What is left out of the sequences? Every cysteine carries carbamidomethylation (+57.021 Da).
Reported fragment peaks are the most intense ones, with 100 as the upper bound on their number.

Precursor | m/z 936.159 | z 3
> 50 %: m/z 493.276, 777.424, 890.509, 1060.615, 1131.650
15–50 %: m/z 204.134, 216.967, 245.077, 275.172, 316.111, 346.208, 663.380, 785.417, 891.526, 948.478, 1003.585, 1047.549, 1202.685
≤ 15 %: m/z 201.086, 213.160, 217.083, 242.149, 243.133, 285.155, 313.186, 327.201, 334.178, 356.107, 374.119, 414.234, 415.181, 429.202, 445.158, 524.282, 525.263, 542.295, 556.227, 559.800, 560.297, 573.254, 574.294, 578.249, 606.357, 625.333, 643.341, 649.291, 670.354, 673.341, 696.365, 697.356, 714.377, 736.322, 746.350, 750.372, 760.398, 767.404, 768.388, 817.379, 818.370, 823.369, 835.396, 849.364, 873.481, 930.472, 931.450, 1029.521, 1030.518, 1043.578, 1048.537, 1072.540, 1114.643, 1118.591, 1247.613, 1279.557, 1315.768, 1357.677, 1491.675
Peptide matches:
1. VINSGATAAYVAEDELAAGLLNGLFAAGK, probability 99%
PTMs: none; Molecular formula: C125H200N32O41; Calculated monoisotopic mass: 2805.4549 Da; Share of listed intensity explained: 85%; Backbone bonds with an ion: 24 of 28; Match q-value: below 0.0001; Protein match: Catabolite control protein A (ccpA, O07329); Position in protein: 236-264; Residues the ladder does not order: V1-I2, G5-A6, D14-E15, G28-K29
Interpreted peaks: 201.086: internal AE, 204.134: y2, 213.160: b2, 217.083: internal ED-28, 242.149: internal AGL, 243.133: internal EL, 245.077: internal ED, 275.172: y3, 285.155: internal LNG, 313.186: internal LAAG, 316.111: internal AED, 327.201: b3, 334.178: internal AYV, 346.208: y4, 356.107: internal EDE-18, 374.119: internal EDE, 414.234: b4, 415.181: internal VAED, 445.158: internal AEDE, 493.276: y5, 524.282: b6-18, 525.263: b6-17, 542.295: b6, 606.357: y6, 625.333: b7-18, 643.341: b7, 663.380: y7, 696.365: b8-18, 697.356: b8-17, 714.377: b8, 760.398: y8-17, 767.404: b9-18, 768.388: b9-17, 777.424: y8, 785.417: b9, 873.481: y9-17, 890.509: y9, 930.472: p-17^3, 931.450: b10-17, 948.478: b10, 1003.585: y10, 1029.521: b11-18, 1030.518: b11-17, 1043.578: y11-17, 1047.549: b11, 1060.615: y11, 1118.591: b12, 1131.650: y12, 1202.685: y13, 1247.613: b13, 1315.768: y14, 1491.675: b15

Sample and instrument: Organism of origin: Streptococcus mutans serotype C. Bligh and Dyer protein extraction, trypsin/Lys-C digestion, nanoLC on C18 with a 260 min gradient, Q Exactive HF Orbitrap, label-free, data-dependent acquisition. The sample: material: cytoplasmic membrane; medium: Terleckyj defined medium; genotype: srtA deletion. The protein sample was treated with trypsin for digestion. Tandem mass spectra were obtained on Q Exactive HF.